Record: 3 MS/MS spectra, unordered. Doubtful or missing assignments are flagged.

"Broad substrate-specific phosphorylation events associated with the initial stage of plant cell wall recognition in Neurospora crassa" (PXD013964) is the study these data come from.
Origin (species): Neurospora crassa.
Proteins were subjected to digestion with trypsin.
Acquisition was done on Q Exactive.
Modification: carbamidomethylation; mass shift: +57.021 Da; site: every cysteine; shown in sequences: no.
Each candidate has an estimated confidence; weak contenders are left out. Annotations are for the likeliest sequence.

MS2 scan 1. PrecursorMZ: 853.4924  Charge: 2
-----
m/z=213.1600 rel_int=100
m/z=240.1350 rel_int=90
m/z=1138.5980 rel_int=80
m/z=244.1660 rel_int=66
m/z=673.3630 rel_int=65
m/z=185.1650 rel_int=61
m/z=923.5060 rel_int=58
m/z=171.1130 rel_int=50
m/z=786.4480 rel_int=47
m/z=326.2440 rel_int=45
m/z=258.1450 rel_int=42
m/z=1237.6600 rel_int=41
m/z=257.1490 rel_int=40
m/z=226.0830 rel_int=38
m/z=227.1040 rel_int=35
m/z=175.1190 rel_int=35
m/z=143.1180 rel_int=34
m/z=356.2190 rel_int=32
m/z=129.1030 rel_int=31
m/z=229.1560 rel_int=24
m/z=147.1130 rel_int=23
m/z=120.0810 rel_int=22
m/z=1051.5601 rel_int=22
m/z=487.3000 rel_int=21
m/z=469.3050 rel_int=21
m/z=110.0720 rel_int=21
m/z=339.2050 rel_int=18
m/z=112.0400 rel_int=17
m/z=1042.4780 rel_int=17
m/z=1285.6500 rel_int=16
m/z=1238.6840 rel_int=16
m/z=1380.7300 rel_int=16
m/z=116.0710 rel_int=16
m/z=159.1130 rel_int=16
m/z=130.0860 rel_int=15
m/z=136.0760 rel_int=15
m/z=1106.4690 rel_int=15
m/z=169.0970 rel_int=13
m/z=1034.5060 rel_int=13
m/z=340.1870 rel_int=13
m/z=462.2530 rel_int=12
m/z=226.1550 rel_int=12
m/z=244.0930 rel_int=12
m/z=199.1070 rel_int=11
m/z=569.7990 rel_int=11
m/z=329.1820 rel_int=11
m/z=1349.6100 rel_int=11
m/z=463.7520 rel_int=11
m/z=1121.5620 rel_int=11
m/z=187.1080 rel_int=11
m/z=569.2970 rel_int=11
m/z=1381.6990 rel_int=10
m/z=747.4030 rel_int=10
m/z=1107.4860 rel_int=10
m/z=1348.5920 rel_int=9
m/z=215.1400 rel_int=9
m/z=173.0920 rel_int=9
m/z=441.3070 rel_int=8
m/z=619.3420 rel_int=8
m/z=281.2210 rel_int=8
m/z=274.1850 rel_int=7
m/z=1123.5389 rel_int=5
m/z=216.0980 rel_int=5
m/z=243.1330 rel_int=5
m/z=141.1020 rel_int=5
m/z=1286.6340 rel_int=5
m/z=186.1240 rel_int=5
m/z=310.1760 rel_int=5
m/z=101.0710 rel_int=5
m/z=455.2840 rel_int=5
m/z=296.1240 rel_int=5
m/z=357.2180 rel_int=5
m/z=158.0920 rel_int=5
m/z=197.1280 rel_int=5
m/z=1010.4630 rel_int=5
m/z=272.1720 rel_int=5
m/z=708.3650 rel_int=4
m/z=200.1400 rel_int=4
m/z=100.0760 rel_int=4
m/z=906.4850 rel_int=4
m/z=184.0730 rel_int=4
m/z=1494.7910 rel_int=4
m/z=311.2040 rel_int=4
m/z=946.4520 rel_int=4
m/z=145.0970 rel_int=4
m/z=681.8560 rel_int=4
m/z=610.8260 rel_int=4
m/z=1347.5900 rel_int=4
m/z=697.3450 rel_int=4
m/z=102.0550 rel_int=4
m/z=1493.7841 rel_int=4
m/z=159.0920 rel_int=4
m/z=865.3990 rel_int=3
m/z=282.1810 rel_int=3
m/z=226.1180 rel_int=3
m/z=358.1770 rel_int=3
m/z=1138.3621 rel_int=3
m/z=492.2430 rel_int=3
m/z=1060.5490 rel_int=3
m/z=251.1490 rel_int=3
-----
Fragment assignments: 175.1190 [y1 +R] | 274.1850 [y2 +V] | 487.3000 [y4 +NV] | 673.3630 [y6 +GE] | 786.4480 [y7 +L] | 923.5060 [y8 +H] | 462.2530 [y8 2+] | 1051.5601 [y9 +Q] | 1138.5980 [y10 +S] | 569.7990 [y10 2+] | 1237.6600 [y11 +V] | 619.3420 [y11 2+] | 1380.7300 [y12 +E(+14.02)] | 1493.7841 [y13 +L] | 747.4030 [y13 2+] | 213.1600 [b2 +LV] | 326.2440 [b3 +L] | 469.3050 [b4 +E(+14.02)] | 158.0920 [y1-NH3] | 906.4850 [y8-NH3] | 1121.5620 [y10-NH3] | 610.8260 [y11-NH3 2+] | 681.8560 [y12-H2O 2+] | 185.1650 [a2] | 441.3070 [a4] | 143.1180 [internal LG-CO] | 159.1130 [internal VS-CO] | 169.0970 [internal VS-H2O] | 171.1130 [internal LG] | 187.1080 [internal VS] | 215.1400 [internal E(+14.02)V-CO] | 216.0980 [internal SQ] | 226.0830 [internal EN-H2O] | 229.1560 [internal LE(+14.02)-CO] | 243.1330 [internal E(+14.02)V] | 244.0930 [internal EN] | 251.1490 [internal HL] | 257.1490 [internal LE(+14.02)] | 356.2190 [internal VLE(+14.02)] | 455.2840 [internal VLE(+14.02)V] | 101.0710 [imm. Q] | 102.0550 [imm. E] | 110.0720 [imm. H] | 1494.7910 [y13 iso1]
Candidate sequences:
  LVLE(+14.02)VSQHLGENVVR [90%]

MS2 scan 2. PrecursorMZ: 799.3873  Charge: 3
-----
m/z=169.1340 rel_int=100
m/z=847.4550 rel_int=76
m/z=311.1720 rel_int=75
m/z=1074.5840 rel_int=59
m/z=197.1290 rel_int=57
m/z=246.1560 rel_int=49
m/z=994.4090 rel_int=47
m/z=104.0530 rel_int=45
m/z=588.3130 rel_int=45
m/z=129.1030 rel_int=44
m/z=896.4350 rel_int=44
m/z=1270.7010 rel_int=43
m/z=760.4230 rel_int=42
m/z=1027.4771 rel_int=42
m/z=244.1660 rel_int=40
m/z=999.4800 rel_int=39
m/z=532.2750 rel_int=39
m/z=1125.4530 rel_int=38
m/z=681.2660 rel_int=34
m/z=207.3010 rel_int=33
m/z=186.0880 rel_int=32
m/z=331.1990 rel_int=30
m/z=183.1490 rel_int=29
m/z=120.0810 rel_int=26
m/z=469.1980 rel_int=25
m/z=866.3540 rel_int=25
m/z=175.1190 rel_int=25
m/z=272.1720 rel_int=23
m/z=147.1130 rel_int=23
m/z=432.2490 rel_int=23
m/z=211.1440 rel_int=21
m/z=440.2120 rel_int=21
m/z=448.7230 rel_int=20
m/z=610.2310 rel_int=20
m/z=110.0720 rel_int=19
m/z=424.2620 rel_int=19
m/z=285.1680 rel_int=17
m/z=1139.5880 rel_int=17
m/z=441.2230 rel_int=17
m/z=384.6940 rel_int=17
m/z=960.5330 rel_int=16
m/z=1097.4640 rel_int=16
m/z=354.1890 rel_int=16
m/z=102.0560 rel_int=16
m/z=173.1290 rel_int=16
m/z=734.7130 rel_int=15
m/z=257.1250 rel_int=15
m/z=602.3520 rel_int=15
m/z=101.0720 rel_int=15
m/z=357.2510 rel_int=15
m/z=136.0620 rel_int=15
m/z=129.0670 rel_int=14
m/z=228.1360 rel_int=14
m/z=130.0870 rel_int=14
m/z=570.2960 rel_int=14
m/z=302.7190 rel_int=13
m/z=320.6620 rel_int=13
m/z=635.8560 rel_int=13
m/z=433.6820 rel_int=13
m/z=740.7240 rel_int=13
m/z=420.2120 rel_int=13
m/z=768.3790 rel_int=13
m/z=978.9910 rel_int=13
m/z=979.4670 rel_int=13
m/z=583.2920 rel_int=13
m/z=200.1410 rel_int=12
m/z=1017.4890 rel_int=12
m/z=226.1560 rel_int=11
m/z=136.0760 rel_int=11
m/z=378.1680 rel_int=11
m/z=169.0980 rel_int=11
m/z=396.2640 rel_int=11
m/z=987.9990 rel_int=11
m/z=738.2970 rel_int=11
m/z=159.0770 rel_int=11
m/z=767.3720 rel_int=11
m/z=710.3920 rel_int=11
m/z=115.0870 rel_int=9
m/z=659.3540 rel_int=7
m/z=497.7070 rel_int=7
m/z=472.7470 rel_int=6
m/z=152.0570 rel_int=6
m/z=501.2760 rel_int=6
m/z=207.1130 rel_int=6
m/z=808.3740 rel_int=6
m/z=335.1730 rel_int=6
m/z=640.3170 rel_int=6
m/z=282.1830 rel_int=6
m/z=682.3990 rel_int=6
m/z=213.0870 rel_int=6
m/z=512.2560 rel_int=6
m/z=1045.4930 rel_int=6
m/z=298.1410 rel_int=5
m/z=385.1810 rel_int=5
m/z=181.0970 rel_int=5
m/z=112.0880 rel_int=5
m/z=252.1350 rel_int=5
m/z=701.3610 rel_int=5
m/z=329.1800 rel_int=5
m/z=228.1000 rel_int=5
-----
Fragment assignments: 147.1130 [y1 +K] | 244.1660 [y2 +P] | 331.1990 [y3 +S] | 432.2490 [y4 +T] | 602.3520 [y6 +GL] | 760.4230 [y8 +GT] | 847.4550 [y9 +S] | 960.5330 [y10 +L] | 1074.5840 [y11 +N] | 1270.7010 [y13 +PV] | 635.8560 [y13 2+] | 285.1680 [b2 +RQ] | 610.2310 [b5 +S(+79.97)SA] | 681.2660 [b6 +A] | 738.2970 [b7 +G] | 866.3540 [b8 +Q] | 433.6820 [b8 2+] | 469.1980 [b9 2+ +A] | 994.4090 [b10 +G] | 497.7070 [b10 2+] | 1125.4530 [b11 +M] | 129.1030 [y1-H2O] | 130.0870 [y1-NH3] | 226.1560 [y2-H2O] | 354.1890 [b3-H3PO4] | 441.2230 [b4-H3PO4] | 512.2560 [b5-H3PO4] | 583.2920 [b6-H3PO4] | 640.3170 [b7-H3PO4] | 320.6620 [b7-H3PO4 2+] | 768.3790 [b8-H3PO4] | 384.6940 [b8-H3PO4 2+] | 420.2120 [b9-H3PO4 2+] | 896.4350 [b10-H3PO4] | 448.7230 [b10-H3PO4 2+] | 1027.4771 [b11-H3PO4] | 1097.4640 [a11] | 129.0670 [internal AG] | 159.0770 [internal SA] | 169.1340 [internal PV-CO] | 186.0880 [internal GQ] | 197.1290 [internal PV] | 200.1410 [internal NL-CO] | 228.1360 [internal NL] | 257.1250 [internal AGQ] | 311.1720 [internal PVN] | 329.1800 [internal GTGL] | 101.0720 [imm. Q] | 104.0530 [imm. M] | 112.0880 [imm. R-NH3]
Candidate sequences:
  RQS(+79.97)SAAGQAGMPVNLSGTGLTSPK selected as M+1 [75%]
  RQSS(+79.97)AAGQAGMPVNLSGTGLTSPK selected as M+1 [20%]
The site of the modification is ambiguous.

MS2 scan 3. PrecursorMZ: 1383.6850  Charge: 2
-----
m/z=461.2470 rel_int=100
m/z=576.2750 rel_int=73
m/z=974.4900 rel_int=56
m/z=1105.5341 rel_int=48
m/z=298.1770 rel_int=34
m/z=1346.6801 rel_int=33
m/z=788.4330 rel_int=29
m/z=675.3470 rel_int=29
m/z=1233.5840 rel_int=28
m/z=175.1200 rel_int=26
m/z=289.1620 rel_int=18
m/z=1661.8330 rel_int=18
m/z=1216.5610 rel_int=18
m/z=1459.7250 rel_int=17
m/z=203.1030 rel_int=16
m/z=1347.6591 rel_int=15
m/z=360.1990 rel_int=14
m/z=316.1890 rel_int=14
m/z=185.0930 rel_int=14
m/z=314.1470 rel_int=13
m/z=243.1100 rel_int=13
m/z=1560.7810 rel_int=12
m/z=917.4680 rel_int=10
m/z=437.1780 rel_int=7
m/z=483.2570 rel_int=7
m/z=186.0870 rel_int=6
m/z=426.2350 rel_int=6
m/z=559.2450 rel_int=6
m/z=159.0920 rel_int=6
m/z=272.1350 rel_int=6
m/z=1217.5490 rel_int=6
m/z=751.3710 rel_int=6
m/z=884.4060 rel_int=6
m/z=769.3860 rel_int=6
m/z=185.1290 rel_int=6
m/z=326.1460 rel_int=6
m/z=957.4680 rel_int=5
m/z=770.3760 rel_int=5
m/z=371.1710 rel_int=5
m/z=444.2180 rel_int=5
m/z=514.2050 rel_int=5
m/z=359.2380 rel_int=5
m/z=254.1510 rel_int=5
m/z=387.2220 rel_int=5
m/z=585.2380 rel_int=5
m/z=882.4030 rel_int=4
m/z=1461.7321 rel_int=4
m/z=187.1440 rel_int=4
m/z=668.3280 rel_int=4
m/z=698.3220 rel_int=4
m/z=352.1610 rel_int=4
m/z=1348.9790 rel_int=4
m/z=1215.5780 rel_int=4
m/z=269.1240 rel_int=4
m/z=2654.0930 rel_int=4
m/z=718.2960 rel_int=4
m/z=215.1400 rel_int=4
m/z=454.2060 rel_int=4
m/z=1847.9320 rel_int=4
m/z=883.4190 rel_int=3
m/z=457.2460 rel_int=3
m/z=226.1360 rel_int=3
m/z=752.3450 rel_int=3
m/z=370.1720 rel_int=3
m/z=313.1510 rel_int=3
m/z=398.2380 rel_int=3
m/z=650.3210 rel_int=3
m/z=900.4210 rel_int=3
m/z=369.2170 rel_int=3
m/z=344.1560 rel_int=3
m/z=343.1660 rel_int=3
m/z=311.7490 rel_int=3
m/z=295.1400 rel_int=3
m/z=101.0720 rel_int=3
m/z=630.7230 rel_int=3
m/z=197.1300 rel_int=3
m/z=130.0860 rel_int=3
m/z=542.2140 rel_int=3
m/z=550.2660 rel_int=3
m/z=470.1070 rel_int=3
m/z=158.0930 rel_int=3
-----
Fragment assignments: 175.1200 [y1 +R] | 289.1620 [y2 +N] | 360.1990 [y3 +A] | 461.2470 [y4 +T] | 576.2750 [y5 +D] | 675.3470 [y6 +V] | 788.4330 [y7 +L] | 917.4680 [y8 +E] | 974.4900 [y9 +G] | 1105.5341 [y10 +M] | 1233.5840 [y11 +Q] | 1346.6801 [y12 +L] | 1560.7810 [y14 +TL] | 1661.8330 [y15 +T] | 1847.9320 [y16 +W] | 203.1030 [b2 +TT] | 316.1890 [b3 +I] | 387.2220 [b4 +A] | 158.0930 [y1-NH3] | 272.1350 [y2-NH3] | 343.1660 [y3-NH3] | 444.2180 [y4-NH3] | 559.2450 [y5-NH3] | 957.4680 [y9-NH3] | 1215.5780 [y11-H2O] | 1216.5610 [y11-NH3] | 185.0930 [b2-H2O] | 298.1770 [b3-H2O] | 369.2170 [b4-H2O] | 426.2350 [b5-H2O] | 483.2570 [b6-H2O] | 668.3280 [b8-H2O] | 769.3860 [b9-H2O] | 770.3760 [b9-NH3] | 900.4210 [b10-H2O] | 185.1290 [internal IA] | 186.0870 [internal GQ] | 187.1440 [internal TI-CO] | 197.1300 [internal TI-H2O] | 215.1400 [internal TI] | 243.1100 [internal GGQ] | 314.1470 [internal AGGQ] | 344.1560 [internal GQGT] | 101.0720 [imm. Q] | 159.0920 [imm. W]
Candidate sequences:
  TTIAGGQGTMWTTLLQMGELVDTANR selected as M+1 [99%]